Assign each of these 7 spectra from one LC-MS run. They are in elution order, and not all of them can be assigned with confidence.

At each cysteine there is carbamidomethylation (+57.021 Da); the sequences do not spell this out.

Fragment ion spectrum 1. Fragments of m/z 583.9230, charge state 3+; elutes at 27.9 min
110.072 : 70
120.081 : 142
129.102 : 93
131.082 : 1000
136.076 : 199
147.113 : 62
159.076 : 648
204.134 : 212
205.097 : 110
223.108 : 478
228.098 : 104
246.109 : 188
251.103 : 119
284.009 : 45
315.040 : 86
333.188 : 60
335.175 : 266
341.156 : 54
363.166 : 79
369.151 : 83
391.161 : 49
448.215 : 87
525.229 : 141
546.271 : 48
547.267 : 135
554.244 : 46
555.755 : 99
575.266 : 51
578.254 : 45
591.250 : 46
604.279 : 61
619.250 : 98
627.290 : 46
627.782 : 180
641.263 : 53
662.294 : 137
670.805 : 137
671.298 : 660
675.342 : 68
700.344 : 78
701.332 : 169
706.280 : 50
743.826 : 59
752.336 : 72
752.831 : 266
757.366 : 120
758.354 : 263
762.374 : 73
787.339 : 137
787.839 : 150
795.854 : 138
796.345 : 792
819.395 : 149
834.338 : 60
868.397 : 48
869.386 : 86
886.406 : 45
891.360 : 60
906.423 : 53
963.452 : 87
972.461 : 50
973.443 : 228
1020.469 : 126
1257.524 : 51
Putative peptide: SASYSSGHSQGPGPN(deam)MGK, 0.90 or SASYSSGHSQ(deam)GPGPNMGK, 0.10
The doubt is over which residue is modified.
Interpreted peaks for the first candidate: 131.082 a2+ | 796.345 y16++ | 671.298 y14++ | 159.076 b2+ | 223.108 internal SY-CO | 335.175 y3+ | 752.831 y15++ | 758.354 y8+ | 973.443 y10+ | 204.134 y2+ | 136.076 immonium Y | 246.109 b3+ | 627.782 y13++ | 701.332 y7+ | 787.839 y16-NH3++ | 662.294 y14-H2O++ | 787.339 y16-H2O++ | 251.103 internal SY | 228.098 b3-H2O+ | 555.755 y11++ | 129.102 y1-H2O+ | 869.386 y9-NH3+ | 369.151 internal SSGH | 110.072 immonium H | 147.113 y1+ | 604.279 y6+ | 743.826 y15-H2O++ | 575.266 y12-H2O++ | 391.161 b4-H2O+ | 886.406 y9+ | 578.254 p-NH3+++

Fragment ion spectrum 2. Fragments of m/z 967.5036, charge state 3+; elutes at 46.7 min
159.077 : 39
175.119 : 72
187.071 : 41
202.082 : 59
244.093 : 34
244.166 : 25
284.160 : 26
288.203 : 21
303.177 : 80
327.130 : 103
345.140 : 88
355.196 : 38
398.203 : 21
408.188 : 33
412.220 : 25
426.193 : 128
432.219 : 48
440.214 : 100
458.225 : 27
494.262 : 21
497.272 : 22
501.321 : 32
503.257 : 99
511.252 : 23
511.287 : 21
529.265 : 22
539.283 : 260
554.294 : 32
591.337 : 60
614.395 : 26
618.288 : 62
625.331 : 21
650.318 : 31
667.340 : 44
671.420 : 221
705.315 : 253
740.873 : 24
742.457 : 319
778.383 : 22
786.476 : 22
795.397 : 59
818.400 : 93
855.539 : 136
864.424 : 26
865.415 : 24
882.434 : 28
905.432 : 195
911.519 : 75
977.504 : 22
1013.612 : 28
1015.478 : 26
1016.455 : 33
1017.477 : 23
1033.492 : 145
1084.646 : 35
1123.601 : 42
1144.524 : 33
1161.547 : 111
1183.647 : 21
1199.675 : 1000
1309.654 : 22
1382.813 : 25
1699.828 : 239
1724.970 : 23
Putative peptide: LRSEIDNVKKQISN(deam)LQQSISDAEQR, 0.25 or LRSEIDNVKKQ(deam)ISNLQQSISDAEQR, 0.25 or LRSEIDN(deam)VKKQISNLQQSISDAEQR, 0.25 or LRSEIDNVKKQISNLQQSISDAEQR with an M+1 precursor, 0.10
Interpreted peaks for the first candidate: 705.315 y6+ | 1699.828 y15-H2O+ | 905.432 y8+ | 1033.492 y9+ | 1161.547 y10+ | 503.257 y4+ | 818.400 y7+ | 303.177 y2+ | 175.119 y1+ | 618.288 y5+ | 795.397 y14++ | 432.219 y3+ | 1144.524 y10-NH3+ | 1016.455 y9-NH3+ | 1015.478 y9-H2O+

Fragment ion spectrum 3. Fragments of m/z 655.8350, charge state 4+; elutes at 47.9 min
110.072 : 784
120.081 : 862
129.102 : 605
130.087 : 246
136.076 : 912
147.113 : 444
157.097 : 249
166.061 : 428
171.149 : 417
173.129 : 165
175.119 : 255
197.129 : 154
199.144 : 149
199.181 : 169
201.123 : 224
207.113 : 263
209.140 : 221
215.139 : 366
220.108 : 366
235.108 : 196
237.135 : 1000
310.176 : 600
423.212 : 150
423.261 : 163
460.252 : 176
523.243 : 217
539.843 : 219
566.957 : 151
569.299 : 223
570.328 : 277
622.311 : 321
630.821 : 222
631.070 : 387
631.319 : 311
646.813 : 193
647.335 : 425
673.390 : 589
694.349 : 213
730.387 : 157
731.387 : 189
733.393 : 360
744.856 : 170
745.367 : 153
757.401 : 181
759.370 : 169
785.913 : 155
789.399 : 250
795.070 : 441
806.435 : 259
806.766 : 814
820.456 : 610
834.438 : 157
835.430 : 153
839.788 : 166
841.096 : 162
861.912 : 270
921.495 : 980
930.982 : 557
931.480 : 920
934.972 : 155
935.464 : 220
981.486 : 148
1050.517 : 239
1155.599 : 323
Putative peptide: VHWAQHPLRPEFAESTYFLYK with an M+1 precursor, 0.90
Interpreted peaks: 237.135 b2+ | 931.480 y15++ isotope | 136.076 immonium Y | 120.081 immonium F | 110.072 immonium H | 129.102 y1-H2O+ | 310.176 y2+ | 930.982 y15++ | 147.113 y1+ | 795.070 y19+++ | 631.070 y20++++ isotope | 733.393 y5+ | 622.311 b5+ | 631.319 y20++++ 2nd isotope | 570.328 y4+ | 130.087 y1-NH3+ | 1050.517 y8+ | 630.821 y20++++ | 209.140 a2+ | 935.464 b16-NH3++ | 523.243 internal HWAQ | 759.370 b6+ | 423.261 y3+ | 834.438 y6+ | 934.972 b16-H2O++ | 566.957 b14+++ | 423.212 b3+

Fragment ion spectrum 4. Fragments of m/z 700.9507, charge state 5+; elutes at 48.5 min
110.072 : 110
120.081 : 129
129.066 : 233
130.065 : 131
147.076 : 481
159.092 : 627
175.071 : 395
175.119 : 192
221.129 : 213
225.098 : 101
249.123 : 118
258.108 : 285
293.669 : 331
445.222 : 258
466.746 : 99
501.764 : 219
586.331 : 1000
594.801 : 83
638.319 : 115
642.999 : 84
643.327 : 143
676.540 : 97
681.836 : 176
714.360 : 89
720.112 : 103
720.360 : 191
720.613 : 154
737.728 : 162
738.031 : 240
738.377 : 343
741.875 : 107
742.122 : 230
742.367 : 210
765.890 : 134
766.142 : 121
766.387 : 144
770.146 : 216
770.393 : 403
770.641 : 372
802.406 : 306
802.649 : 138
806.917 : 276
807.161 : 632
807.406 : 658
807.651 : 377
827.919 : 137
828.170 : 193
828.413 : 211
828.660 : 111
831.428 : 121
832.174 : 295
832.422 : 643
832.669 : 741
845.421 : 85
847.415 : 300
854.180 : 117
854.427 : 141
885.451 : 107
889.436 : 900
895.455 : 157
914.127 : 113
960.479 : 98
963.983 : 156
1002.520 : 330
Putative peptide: SSTFLSHSISNQANVHQSVISSWLSTDPAKDR with an M+1 precursor, 0.80
Interpreted peaks: 586.331 y5+ | 889.436 y8+ | 159.092 immonium W | 147.076 a2+ | 175.071 b2+ | 738.377 y13++ | 293.669 y5++ | 1002.520 y9+ | 802.406 y7+ | 847.415 y23+++ | 258.108 b3-H2O+ | 445.222 y8++ | 501.764 y9++ | 221.129 internal TF-CO | 742.367 b21+++ | 175.119 y1+ | 681.836 y12++ | 895.455 y16++ | 963.983 y17++ | 120.081 immonium F | 831.428 y15++ | 249.123 internal TF | 638.319 y11++ | 914.127 y25+++ | 110.072 immonium H | 225.098 internal SH | 960.479 b9+ | 642.999 y17+++ | 594.801 y10++

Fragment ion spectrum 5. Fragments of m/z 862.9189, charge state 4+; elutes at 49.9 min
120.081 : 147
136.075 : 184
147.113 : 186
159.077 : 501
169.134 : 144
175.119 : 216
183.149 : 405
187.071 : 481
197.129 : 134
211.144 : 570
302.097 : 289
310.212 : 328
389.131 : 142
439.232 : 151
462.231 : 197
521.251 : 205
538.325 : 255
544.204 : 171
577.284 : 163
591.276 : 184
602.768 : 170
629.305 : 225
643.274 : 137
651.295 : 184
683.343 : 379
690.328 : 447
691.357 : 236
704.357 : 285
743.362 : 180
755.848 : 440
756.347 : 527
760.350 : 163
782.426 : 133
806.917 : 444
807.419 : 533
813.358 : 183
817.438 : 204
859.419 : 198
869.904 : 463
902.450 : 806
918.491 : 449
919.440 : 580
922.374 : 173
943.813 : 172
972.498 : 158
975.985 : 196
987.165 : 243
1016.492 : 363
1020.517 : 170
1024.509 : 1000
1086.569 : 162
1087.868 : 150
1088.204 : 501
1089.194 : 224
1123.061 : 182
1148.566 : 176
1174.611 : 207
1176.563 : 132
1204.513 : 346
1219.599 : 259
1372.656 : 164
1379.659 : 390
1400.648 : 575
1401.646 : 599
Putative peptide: DADSTEFRPNAPVPLVIDMPEHNPGNLGGTMR with an M+1 precursor, 0.90
Interpreted peaks: 1024.509 y19++ | 902.450 y9+ | 1401.646 b13+ isotope | 919.440 y17++ | 1400.648 b13+ | 211.144 internal PL | 756.347 y14++ isotope | 159.077 a2+ | 1088.204 y30+++ isotope | 187.071 b2+ | 869.904 y16++ | 690.328 y13++ | 755.848 y14++ | 183.149 internal PL-CO | 1379.659 y13+ | 683.343 y19+++ | 1016.492 y10+ | 1204.513 b11+ | 310.212 internal VPL | 302.097 b3+ | 538.325 internal PLVID | 175.119 y1+ | 521.251 y5+ | 975.985 y18++ | 651.295 b12++ | 813.358 y15++ | 922.374 b8+ | 943.813 y26+++ | 602.768 b11++ | 1020.517 y28+++ | 1372.656 a13+ | 577.284 y11++ | 439.232 internal PGNLG | 1087.868 y30+++ | 120.081 immonium F | 169.134 internal PV-CO | 389.131 b4+ | 197.129 internal PV

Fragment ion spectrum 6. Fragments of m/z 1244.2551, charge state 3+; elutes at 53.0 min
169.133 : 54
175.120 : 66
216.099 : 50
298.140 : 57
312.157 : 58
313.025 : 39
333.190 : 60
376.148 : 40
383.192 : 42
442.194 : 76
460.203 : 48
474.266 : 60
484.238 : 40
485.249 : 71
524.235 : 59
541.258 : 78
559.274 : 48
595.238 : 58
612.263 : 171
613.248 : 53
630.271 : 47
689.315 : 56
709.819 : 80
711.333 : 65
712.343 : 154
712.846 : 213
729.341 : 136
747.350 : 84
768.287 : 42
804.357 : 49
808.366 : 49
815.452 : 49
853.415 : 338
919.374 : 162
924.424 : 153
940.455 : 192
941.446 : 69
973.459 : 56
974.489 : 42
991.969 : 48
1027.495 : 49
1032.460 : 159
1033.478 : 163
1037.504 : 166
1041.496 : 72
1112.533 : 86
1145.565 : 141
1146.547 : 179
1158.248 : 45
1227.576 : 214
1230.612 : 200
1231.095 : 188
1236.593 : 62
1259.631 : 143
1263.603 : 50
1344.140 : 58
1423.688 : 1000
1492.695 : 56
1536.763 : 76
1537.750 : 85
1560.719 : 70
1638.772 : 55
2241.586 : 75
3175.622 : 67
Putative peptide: EASTAVSTPEAPEPPSQEQ(deam)WAIPVDATSPVGDFYR, 0.50 or EASTAVSTPEAPEPPSQ(deam)EQWAIPVDATSPVGDFYR, 0.40
The doubt is over which residue is modified.
Interpreted peaks for the first candidate: 1423.688 y13+ | 853.415 y7+ | 1227.576 y11+ | 712.846 y13++ isotope | 940.455 y8+ | 1231.095 y22++ | 712.343 y13++ | 729.341 b8-H2O+ | 1112.533 y10+ | 747.350 b8+ | 541.258 b6-H2O+ | 442.194 b5-H2O+ | 1536.763 y14+ | 1041.496 y9+ | 485.249 y3+ | 175.120 y1+ | 524.235 internal PEAPE | 312.157 internal PVD | 1344.140 y24++ | 298.140 internal PEA | 973.459 b10+ | 1492.695 y27++ | 216.099 internal SQ | 460.203 b5+ | 559.274 b6+ | 383.192 internal PVDA | 484.238 internal PVDAT

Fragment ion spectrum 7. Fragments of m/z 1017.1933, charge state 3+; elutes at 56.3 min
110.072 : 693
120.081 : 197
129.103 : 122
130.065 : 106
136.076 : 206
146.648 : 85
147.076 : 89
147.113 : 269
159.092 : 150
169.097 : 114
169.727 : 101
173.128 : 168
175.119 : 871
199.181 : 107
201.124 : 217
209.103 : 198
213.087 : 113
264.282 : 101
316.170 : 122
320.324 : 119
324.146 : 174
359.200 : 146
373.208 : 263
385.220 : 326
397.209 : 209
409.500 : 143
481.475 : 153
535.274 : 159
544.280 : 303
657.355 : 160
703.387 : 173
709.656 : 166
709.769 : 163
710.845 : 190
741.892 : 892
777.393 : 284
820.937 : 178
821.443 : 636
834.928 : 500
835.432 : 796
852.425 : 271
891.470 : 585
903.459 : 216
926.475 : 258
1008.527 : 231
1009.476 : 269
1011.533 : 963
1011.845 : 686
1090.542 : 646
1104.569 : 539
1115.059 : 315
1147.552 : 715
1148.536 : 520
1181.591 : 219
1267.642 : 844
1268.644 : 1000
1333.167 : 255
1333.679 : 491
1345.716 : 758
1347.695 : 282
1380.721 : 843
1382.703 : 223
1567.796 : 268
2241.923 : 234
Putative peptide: RVEPPELPADLQHWISYNEASSQLLR with an M+1 precursor, 0.90
Interpreted peaks: 1268.644 y11+ isotope | 741.892 b13++ | 175.119 y1+ | 1267.642 y11+ | 1380.721 y12+ | 835.432 b14++ isotope | 1345.716 b12+ | 110.072 immonium H | 821.443 b7+ | 891.470 b15++ | 1104.569 b10+ | 834.928 b14++ | 385.220 b3+ | 544.280 b10-NH3++ | 852.425 y14++ | 926.475 b16-NH3++ | 397.209 internal LPAD | 136.076 immonium Y | 159.092 immonium W

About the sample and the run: The material is from Homo sapiens. Digestion of the proteins employed trypsin. Fragmentation | HCD.